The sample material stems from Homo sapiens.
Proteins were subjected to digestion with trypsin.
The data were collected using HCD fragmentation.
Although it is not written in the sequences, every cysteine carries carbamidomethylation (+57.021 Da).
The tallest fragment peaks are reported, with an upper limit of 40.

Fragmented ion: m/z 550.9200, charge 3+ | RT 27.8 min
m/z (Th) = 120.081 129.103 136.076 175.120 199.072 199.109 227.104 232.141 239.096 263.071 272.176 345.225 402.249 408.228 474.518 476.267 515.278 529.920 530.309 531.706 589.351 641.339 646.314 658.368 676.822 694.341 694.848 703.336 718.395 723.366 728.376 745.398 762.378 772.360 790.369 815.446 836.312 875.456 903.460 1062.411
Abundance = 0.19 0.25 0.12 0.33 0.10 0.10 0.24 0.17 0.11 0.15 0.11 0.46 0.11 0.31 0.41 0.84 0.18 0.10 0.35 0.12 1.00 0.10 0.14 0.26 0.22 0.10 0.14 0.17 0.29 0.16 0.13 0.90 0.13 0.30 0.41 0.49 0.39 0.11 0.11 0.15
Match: M(ox)DTNKDDPELMLGR
ID confidence: very strong
Mods: oxidation on M1
Chemical formula: C66H111N19O26S2
Bond coverage: 8 of 13
Protein match: Serine/threonine-protein kinase mTOR (MTOR, P42345)
Protein positions: 1467-1480
Protein's organism: Homo sapiens
Precursor neutral mass: 1649.738 Da
Order not fixed by the main ion series: M1-D2, T3-D7
Fragment ions:
175.120,y(1)
232.141,y(2)
345.225,y(3)
476.267,y(4)
589.351,y(5)
718.395,y(6)
815.446,y(7)
408.228,y(7)^2+
694.848,y(12)^2+
263.071,b(2)
836.312,b(7)
1062.411,b(9)
531.706,b(9)^2+
199.072,b(2)-CH4SO
199.109,internal PE-CO
227.104,internal PE
641.339,internal PELMLG